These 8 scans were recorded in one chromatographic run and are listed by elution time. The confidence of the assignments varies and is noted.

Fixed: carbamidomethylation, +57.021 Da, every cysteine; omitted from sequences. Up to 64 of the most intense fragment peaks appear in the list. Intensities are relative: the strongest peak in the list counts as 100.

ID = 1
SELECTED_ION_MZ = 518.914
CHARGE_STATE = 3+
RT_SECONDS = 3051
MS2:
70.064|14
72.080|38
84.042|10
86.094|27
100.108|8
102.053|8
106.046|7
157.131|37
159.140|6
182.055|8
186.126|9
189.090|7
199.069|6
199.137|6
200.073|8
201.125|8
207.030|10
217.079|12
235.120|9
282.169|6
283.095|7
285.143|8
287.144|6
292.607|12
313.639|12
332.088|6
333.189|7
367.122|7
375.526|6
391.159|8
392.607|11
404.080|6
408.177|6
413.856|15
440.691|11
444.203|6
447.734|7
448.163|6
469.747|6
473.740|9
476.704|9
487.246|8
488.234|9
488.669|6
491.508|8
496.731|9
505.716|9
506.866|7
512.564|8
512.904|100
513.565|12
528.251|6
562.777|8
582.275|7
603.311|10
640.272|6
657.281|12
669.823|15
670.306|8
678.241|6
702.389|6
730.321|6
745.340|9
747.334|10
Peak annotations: -
Proposed peptides: none found
Precursor neutral mass: 1553.720 Da

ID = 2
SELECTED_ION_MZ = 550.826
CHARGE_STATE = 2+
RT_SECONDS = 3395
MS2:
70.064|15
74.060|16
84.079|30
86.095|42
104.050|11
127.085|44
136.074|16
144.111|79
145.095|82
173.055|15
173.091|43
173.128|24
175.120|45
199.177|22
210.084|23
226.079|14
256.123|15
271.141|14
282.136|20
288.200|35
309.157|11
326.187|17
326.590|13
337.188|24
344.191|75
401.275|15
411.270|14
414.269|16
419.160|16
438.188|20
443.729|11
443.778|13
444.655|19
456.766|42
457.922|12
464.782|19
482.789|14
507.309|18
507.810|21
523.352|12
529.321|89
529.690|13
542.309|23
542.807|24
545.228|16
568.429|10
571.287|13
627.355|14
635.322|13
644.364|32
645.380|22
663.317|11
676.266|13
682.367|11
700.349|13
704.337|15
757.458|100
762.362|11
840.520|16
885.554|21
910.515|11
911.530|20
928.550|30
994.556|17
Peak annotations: 74.060 -> a1, 86.095 -> L/I immonium, 145.095 -> a2, 173.091 -> b2, 175.120 -> y1, 288.200 -> y2, 326.187 -> b3-H2O, 344.191 -> b3, 464.782 -> y7^2+, 542.309 -> prec-NH3^2+, 542.807 -> prec-NH3^2+ isotope, 627.355 -> y5-NH3, 644.364 -> y5, 700.349 -> b6, 757.458 -> y6, 911.530 -> y7-NH3, 928.550 -> y7
Proposed peptides:
* TAK[Carbamyl]LNELIR, probability 0.90
Elemental formula: C47H85N15O15; Calculated mass: 1099.6350 Da; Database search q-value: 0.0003; Source protein: Enolase (eno, I3R8A0); Precursor neutral mass: 1099.637 Da; Order not shown by the fragments: T1-A2, N5-E6

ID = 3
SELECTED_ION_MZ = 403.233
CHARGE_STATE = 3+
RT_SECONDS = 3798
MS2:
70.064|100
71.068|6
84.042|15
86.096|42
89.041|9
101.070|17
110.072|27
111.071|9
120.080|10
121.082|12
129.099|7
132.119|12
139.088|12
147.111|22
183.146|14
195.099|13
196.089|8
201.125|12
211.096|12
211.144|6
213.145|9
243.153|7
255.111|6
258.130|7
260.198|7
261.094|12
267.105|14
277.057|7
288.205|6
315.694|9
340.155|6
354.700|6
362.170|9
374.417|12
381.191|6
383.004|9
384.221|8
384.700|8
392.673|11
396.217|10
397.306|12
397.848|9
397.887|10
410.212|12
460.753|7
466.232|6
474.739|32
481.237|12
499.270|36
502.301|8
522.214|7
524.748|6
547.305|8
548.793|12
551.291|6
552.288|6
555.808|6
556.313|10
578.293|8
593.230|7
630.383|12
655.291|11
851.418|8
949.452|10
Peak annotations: 70.064 -> P immonium, 71.068 -> P immonium isotope, 86.096 -> L/I immonium, 101.070 -> Q immonium, 110.072 -> H immonium, 147.111 -> y1, 183.146 -> a2, 211.144 -> b2, 260.198 -> y2, 315.694 -> y5^2+, 384.221 -> y6^2+, 466.232 -> b8-NH3^2+, 474.739 -> b8^2+, 481.237 -> LTEH internal, 499.270 -> y8^2+, 547.305 -> y9-NH3^2+, 555.808 -> y9^2+, 578.293 -> b5, 630.383 -> y5
Proposed peptides:
* PLTEHIQELK, probability 0.90
Elemental formula: C54H90N14O17; Calculated mass: 1206.6608 Da; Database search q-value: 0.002; Source protein: Succinate dehydrogenase (sdhB, I3R8D6); Precursor neutral mass: 1206.677 Da; Order not shown by the fragments: T3-E4, I6-E8

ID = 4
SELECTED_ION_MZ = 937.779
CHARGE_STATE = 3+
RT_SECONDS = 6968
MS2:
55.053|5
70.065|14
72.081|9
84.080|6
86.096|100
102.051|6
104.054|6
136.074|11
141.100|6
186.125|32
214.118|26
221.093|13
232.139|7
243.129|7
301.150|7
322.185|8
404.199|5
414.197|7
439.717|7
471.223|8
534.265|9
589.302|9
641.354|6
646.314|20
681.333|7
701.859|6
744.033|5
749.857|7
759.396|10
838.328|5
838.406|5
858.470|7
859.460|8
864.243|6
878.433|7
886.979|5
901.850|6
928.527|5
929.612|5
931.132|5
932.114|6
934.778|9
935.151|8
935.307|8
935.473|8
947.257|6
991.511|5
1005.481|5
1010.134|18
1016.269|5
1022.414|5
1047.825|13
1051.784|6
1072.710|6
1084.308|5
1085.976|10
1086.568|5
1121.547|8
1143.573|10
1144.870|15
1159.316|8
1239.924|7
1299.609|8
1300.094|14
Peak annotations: 70.065 -> P immonium, 72.081 -> V immonium, 86.096 -> L/I immonium, 136.074 -> Y immonium, 186.125 -> a2, 214.118 -> b2, 301.150 -> b3, 322.185 -> y2, 534.265 -> y4, 641.354 -> b7, 681.333 -> y5, 749.857 -> y12^2+, 1085.976 -> y18^2+, 1299.609 -> y23^2+
Proposed peptides:
* NVSGGLIYAEESAPYTIDDLFPDFR plus a sodium ion in place of a proton (+21.982 Da), site not determined, probability 0.40
Precursor neutral mass: 2810.315 Da

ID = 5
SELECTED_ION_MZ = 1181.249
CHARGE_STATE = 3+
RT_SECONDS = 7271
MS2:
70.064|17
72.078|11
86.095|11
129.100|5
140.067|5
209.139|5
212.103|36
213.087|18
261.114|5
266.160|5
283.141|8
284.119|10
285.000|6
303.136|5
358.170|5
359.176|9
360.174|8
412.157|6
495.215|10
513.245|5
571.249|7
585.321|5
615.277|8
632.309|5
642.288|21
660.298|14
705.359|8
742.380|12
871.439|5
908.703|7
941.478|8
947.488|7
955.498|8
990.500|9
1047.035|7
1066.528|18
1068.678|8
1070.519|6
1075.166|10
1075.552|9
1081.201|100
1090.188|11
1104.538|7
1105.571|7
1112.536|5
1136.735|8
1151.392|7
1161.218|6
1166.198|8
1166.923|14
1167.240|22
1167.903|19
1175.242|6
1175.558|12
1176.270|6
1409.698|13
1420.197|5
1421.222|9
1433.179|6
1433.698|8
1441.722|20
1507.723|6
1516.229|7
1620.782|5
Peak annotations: 70.064 -> P immonium, 72.078 -> V immonium, 86.095 -> L/I immonium, 213.087 -> b2-H2O, 283.141 -> APN internal, 284.119 -> b3-H2O, 495.215 -> b5-H2O, 571.249 -> PNFPD internal, 642.288 -> b6-H2O, 660.298 -> b6, 705.359 -> y12^2+, 742.380 -> y6, 955.498 -> y8, 990.500 -> y17^2+, 1047.035 -> y18^2+, 1070.519 -> y9, 1104.538 -> y28^3+, 1175.242 -> prec-H2O^3+, 1175.558 -> prec-NH3^3+, 1409.698 -> y12, 1433.179 -> y24-NH3^2+, 1441.722 -> y24^2+, 1620.782 -> y27^2+
Proposed peptides:
* ETAPNFPDQK[Carbamyl]FMLVDDKLPELDNVASYVFR, probability 0.35
Precursor neutral mass: 3540.725 Da

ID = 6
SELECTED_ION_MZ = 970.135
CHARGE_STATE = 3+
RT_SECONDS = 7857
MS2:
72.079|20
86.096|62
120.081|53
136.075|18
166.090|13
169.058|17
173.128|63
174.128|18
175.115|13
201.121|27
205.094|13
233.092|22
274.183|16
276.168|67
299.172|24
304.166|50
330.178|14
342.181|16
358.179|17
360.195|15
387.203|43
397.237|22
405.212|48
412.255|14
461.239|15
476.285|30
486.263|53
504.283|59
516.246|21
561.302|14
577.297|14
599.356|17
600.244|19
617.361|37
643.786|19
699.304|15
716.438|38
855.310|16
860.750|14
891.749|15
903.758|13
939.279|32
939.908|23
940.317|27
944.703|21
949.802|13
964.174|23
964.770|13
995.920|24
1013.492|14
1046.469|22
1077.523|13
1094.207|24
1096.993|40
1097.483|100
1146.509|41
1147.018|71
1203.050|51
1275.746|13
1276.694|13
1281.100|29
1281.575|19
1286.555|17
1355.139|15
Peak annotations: 72.079 -> V immonium, 86.096 -> L/I immonium, 120.081 -> F immonium, 173.128 -> a2, 201.121 -> b2, 276.168 -> y2, 304.166 -> FGV internal, 330.178 -> b3-H2O, 387.203 -> b4-H2O, 405.212 -> b4, 476.285 -> a5, 486.263 -> b5-H2O, 504.283 -> b5, 577.297 -> y5, 599.356 -> b6-H2O, 617.361 -> b6, 643.786 -> y12^2+, 699.304 -> y13-H2O^2+, 716.438 -> b7, 995.920 -> y18^2+, 1046.469 -> y19^2+, 1096.993 -> y20^2+, 1146.509 -> y21^2+, 1147.018 -> y21^2+ isotope, 1203.050 -> y22^2+, 1281.100 -> y24^2+, 1286.555 -> y12
Proposed peptides:
* SLFGVLVTTLFEDAEPGHDSTDSVDTR, probability 0.90
Elemental formula: C126H194N32O47; Calculated mass: 2907.3774 Da; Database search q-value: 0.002; Source protein: Uncharacterized protein (HFX_2180, I3R6K9); Precursor neutral mass: 2907.383 Da; Order not shown by the fragments: S1-L2, L10-E15, P16-D22, S23-D25, T26-R27

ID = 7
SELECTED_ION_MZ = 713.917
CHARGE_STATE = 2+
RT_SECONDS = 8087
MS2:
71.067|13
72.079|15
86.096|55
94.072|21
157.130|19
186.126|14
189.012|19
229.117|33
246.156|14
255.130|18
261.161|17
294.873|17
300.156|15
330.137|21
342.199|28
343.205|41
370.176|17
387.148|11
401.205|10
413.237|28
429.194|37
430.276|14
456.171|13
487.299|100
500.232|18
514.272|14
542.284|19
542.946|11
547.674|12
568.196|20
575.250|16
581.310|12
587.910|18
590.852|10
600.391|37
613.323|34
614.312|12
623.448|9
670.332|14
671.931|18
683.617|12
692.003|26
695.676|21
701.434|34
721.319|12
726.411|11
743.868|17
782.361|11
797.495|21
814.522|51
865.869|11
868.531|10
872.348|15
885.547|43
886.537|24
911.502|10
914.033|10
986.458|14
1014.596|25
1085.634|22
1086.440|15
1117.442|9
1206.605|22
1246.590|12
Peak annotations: 86.096 -> L/I immonium, 229.117 -> b2, 246.156 -> y2, 300.156 -> DIA internal, 342.199 -> b3, 413.237 -> b4, 430.276 -> y4, 487.299 -> y5, 542.284 -> b5, 590.852 -> y12-H2O^2+, 600.391 -> y6, 613.323 -> b6, 701.434 -> y7, 726.411 -> b7, 797.495 -> y8-NH3, 814.522 -> y8, 868.531 -> y9-NH3, 885.547 -> y9, 1014.596 -> y10, 1085.634 -> y11
Proposed peptides:
* LDIAEAITLGALAR, probability 0.99
Elemental formula: C63H111N17O20; Calculated mass: 1425.8191 Da; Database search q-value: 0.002; Source protein: succinate dehydrogenase (sdhA, I3R8D5); Precursor neutral mass: 1425.819 Da; Order not shown by the fragments: L1-D2, A11-L12, A13-R14

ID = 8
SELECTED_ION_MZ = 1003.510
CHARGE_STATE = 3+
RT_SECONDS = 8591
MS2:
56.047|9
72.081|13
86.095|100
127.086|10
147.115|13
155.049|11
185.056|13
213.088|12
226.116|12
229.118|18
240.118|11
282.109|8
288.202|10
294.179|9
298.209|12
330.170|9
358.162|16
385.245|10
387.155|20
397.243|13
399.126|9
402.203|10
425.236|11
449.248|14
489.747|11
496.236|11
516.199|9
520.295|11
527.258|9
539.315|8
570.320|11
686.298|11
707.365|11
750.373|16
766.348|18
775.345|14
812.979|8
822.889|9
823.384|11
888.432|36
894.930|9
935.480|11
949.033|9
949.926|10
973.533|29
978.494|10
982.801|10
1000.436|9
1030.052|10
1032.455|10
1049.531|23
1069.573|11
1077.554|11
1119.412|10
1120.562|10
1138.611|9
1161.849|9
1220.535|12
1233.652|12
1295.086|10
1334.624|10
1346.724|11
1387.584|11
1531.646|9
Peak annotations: 72.081 -> V immonium, 86.095 -> L/I immonium, 147.115 -> y1, 229.118 -> b2, 330.170 -> a3, 358.162 -> b3, 425.236 -> y7^2+, 449.248 -> y3, 489.747 -> y8^2+, 520.295 -> y4, 686.298 -> b7, 750.373 -> y6, 978.494 -> y8, 1049.531 -> y9, 1120.562 -> y10, 1220.535 -> b11, 1233.652 -> y11, 1346.724 -> y12
Proposed peptides:
* IDEAADAYEELLESIILAAEVETAMK[Carbamyl]K, probability 0.80
* IDEAADAYEELLESIILAAEVETAMKK[Carbamyl], probability 0.10
Source protein: A-type ATP synthase subunit D (atpD, I3R1D4); Precursor neutral mass: 3007.508 Da

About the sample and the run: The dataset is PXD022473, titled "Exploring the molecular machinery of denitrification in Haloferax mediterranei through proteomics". Species sampled: Haloferax mediterranei ATCC 33500. Conditions of this sample: strain: R-4 (ATCC 33500); material: membrane fraction (detergent micelles); genotype: wild type; treatment: anaerobic with 50 mM nitrate (denitrifying); time: 6 days anaerobic incubation; medium: 20% salt water with 0.5% yeast extract; extract: Triton X-100 solubilised membrane proteins; method: reversed-phase peptide LC, positive ESI QTOF, Auto MS/MS. The proteins had been digested by trypsin. The spectra were recorded with CID fragmentation.